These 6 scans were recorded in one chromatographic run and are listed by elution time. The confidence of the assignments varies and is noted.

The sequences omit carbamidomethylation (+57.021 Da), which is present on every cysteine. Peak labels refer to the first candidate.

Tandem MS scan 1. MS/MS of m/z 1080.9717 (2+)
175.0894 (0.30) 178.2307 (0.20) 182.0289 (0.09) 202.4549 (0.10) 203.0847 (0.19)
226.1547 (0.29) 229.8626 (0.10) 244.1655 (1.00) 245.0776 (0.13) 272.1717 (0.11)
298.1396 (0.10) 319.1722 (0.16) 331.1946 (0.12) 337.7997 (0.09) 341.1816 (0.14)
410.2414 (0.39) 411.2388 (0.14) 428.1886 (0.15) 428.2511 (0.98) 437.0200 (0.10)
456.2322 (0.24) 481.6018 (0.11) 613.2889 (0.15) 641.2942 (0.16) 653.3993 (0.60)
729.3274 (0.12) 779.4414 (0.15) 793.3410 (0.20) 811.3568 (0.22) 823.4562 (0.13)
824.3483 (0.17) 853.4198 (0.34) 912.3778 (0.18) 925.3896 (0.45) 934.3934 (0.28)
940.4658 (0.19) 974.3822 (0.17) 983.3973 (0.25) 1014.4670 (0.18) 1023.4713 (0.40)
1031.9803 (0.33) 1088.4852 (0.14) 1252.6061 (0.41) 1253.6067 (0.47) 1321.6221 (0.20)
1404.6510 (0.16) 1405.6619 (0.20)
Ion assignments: y3 +GSR at 319.1722, y4 +H at 456.2322, y8 at 853.4198, y9 +S at 940.4658, y12 +PSQ at 1252.6061, y19(2+) at 1023.4713, b6 at 641.2942, y13-H3PO4 at 1321.6221, y19-H2O(2+) at 1014.4670, b3-H2O at 298.1396, b8-H3PO4 at 811.3568, parent-H3PO4(2+) at 1031.9803, y12+i at 1253.6067
Peptide candidates:
1. DSLSTHTS[Phospho]PSQSPNSVHGSR (0.85)
Formula: C83H134N29O37P
Organism: Mus musculus
Order taken from the database: S2-H6, T7-S8, P9-Q11, P13-V16, G18-R20

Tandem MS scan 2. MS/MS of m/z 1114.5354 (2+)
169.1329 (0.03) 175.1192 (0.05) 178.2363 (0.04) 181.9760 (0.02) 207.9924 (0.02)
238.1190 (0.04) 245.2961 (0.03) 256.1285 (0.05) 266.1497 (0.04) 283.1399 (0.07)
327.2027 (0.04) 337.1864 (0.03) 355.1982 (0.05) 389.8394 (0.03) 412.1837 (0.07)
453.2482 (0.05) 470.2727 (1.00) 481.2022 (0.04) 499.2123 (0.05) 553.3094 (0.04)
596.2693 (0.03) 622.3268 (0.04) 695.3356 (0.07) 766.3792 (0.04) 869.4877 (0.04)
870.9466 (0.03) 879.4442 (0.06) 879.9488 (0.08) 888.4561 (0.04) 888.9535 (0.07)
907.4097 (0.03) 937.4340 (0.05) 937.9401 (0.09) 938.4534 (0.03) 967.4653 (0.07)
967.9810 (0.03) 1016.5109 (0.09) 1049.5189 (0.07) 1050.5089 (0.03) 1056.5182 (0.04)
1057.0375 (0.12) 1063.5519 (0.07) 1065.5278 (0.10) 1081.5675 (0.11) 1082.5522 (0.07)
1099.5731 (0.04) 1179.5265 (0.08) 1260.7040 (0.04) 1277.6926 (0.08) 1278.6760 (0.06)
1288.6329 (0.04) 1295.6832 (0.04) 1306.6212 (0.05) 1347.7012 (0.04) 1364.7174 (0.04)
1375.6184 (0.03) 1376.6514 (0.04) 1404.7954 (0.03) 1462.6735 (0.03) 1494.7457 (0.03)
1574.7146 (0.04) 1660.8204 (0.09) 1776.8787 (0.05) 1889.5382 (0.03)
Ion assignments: y1 +R at 175.1192, y4 +PPT at 470.2727, y8 at 967.4653, y10 +PD at 1179.5265, y13 +SPV at 1462.6735, y17(2+) at 937.4340, b4 at 355.1982, b8 at 766.3792, b11 +SPV at 1049.5189, y4-NH3 at 453.2482, y5-H3PO4 at 553.3094, y8-H3PO4 at 869.4877, y10-H3PO4 at 1081.5675, y12-H3PO4 at 1277.6926, y13-H3PO4 at 1364.7174, y14-NH3 at 1574.7146, y17-H3PO4(2+) at 888.4561, b3-H2O at 266.1497, b4-H2O at 337.1864, b17-H3PO4 at 1660.8204, b18-H3PO4(2+) at 879.4442, a2 at 169.1329, a4 at 327.2027, parent-H3PO4(2+) at 1065.5278, int(PSA-H2O) at 238.1190, int(PSA) at 256.1285, int(PGQ) at 283.1399, int(PGQE) at 412.1837, int(PGQES) at 499.2123, int(PGQESP) at 596.2693, b18-H3PO4(2+)+i at 879.9488, y17-H3PO4(2+)+i at 888.9535, y17(2+)+i at 937.9401
Peptide candidates:
1. VPSAPGQESPVPDTKST[Phospho]PPTR (0.80)

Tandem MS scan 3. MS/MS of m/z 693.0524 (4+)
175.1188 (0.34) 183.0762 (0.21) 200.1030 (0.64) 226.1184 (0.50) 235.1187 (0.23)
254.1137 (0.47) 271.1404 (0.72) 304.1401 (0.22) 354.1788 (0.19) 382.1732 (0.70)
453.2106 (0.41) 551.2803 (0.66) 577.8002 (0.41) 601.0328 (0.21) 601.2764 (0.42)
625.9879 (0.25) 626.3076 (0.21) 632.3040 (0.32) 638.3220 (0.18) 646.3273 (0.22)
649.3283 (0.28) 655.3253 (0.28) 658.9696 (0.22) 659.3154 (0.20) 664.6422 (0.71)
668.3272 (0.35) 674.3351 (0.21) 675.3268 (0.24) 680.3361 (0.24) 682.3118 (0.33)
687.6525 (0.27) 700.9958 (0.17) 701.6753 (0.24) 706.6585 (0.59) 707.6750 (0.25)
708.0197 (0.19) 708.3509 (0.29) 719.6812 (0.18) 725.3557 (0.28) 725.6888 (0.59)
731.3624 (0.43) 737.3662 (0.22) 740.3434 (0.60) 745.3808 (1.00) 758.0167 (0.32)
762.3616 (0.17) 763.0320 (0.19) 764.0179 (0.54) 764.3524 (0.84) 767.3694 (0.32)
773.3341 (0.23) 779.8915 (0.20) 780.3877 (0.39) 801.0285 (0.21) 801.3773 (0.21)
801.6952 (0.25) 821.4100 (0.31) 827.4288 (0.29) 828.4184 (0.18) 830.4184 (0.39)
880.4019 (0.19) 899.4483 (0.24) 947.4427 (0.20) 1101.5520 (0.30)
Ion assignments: y1 +R at 175.1188, y7 at 827.4288, y11(2+) at 577.8002, y12(2+) +H at 646.3273, y14(2+) +PT at 745.3808, y18(3+) at 664.6422, b2 +[Gln->pyro-Glu]-QA at 183.0762, b3 +A at 254.1137, b4 +Q at 382.1732, b5 +A at 453.2106, y15-H3PO4(2+) at 779.8915, y16-H3PO4(2+) at 830.4184, a3 at 226.1184, a4 at 354.1788, int(AAQ) at 271.1404
Peptide candidates:
1. [Gln->pyro-Glu]-QAAQATGS[Phospho]PHTS[Phospho]PTHGGGRPMPMPVR (0.80)
2. [Gln->pyro-Glu]-QAAQAT[Phospho]GSPHTS[Phospho]PTHGGGRPMPMPVR (0.05)
Too few site-determining ions to place the modification firmly.

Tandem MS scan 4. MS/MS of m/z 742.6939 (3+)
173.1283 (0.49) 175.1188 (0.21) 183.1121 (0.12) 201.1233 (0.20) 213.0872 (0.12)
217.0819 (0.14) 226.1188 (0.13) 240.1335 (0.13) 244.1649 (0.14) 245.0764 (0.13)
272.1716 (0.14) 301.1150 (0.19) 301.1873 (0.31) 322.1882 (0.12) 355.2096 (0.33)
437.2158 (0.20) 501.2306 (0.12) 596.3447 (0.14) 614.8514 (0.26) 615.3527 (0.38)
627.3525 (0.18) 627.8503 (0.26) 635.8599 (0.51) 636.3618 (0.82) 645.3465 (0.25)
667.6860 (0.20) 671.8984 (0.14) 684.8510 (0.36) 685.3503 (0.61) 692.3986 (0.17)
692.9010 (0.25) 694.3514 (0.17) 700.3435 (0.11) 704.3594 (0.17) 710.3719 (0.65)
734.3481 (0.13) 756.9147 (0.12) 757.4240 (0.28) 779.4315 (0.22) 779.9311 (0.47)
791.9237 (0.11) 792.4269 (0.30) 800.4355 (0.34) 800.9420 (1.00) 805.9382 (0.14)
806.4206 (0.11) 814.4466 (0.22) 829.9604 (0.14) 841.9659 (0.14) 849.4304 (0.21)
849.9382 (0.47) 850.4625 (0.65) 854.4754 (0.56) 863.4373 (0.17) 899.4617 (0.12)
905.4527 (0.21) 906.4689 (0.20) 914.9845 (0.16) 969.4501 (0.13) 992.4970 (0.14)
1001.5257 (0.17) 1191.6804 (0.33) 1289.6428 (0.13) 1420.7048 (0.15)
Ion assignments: y1 +R at 175.1188, y2 +P at 272.1716, y6(2+) at 355.2096, y12(2+) at 684.8510, y15(2+) +SEL at 849.4304, b4 at 301.1150, y12-H3PO4(2+) at 635.8599, y13-H3PO4(2+) at 692.3986, y15-H3PO4(2+) at 800.4355, b19-NH3(2+) at 969.4501, y13-H3PO4(2+)+i at 692.9010
Peptide candidates:
1. GAGDEVSELPAPARS[Phospho]PPRSPR (0.70)
2. GAGDEVSELPAPARSPPRS[Phospho]PR (0.20)
Too few site-determining ions to place the modification firmly.
Organism: Mus musculus

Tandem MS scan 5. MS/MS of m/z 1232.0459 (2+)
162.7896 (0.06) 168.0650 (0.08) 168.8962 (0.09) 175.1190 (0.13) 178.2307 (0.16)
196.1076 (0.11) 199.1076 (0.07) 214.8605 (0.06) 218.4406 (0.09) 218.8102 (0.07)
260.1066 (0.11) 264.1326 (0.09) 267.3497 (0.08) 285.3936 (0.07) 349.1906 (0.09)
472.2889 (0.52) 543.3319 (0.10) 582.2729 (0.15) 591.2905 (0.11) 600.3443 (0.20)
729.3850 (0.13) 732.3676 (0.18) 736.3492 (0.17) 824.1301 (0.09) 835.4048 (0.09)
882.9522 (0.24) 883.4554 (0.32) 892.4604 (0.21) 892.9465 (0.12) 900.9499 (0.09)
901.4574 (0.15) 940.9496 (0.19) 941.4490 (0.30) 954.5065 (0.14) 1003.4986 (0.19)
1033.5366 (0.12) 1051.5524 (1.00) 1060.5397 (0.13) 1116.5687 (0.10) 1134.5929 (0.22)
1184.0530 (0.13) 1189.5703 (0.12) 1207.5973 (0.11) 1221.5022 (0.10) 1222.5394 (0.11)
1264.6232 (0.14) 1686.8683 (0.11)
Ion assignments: y1 +R at 175.1190, y4 +PSL at 472.2889, y5 +A at 543.3319, y6 +G at 600.3443, y7 +E at 729.3850, y10 +PGA at 954.5065, y11 +P at 1051.5524, y20(2+) at 940.9496, b2 +VC at 260.1066, y11-H2O at 1033.5366, y13-H3PO4 at 1207.5973, y14-H3PO4 at 1264.6232, b6-H3PO4 at 582.2729, b8-H3PO4 at 736.3492, b11-H3PO4 at 1003.4986, y20(2+)+i at 941.4490
Peptide candidates:
1. VCVGS[Phospho]PPGPGLGSS[Phospho]PPGAEGAPSLR (0.90)
2. VCVGS[Phospho]PPGPGLGS[Phospho]SPPGAEGAPSLR (0.10)
Too few site-determining ions to place the modification firmly.
Formula: C98H161N29O39P2S
Organism: Mus musculus
Order taken from the database: V1-C2, V3-S5, P6-S14, P16-A18, P22-L24

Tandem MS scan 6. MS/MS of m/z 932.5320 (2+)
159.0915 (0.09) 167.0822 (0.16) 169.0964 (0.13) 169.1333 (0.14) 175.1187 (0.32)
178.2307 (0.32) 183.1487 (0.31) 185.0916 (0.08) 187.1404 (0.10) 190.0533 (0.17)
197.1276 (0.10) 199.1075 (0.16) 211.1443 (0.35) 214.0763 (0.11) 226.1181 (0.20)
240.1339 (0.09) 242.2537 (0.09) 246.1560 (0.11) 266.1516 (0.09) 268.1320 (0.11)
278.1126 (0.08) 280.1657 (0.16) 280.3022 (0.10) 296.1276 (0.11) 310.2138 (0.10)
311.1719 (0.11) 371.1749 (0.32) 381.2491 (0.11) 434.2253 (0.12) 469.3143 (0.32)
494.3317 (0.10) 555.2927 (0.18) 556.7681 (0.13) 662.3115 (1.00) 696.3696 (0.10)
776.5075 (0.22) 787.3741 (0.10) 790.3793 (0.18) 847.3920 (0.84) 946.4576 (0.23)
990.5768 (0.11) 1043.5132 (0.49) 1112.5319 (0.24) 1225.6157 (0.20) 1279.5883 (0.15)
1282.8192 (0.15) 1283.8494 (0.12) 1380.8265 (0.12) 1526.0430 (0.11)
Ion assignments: y4 at 469.3143, y7 +PPL at 776.5075, b2 +LP at 211.1443, b3 +C at 371.1749, y12-H3PO4 at 1282.8192, b9-H3PO4 at 990.5768, a2 at 183.1487, int(LPV) at 310.2138
Peptide candidates:
1. LPCLPVKLS[Phospho]PPLPPKK (0.90)
Formula: C85H147N20O22PS
Organism: Mus musculus
Order taken from the database: L1-P2, L4-S9, P10-L12, P13-K16

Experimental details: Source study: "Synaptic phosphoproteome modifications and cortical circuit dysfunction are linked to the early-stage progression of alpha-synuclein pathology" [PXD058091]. The sample derives from Mus musculus. Recorded for this sample: strain: C57; material: sensorimotor cortex homogenate; treatment: alpha-synuclein preformed fibrils; time: 3 months post-injection; extract: phosphopeptide enrichment (PolyMAC). Enzyme used for proteolysis: trypsin. The spectra come from Orbitrap Fusion Lumos, and fragmentation was by HCD.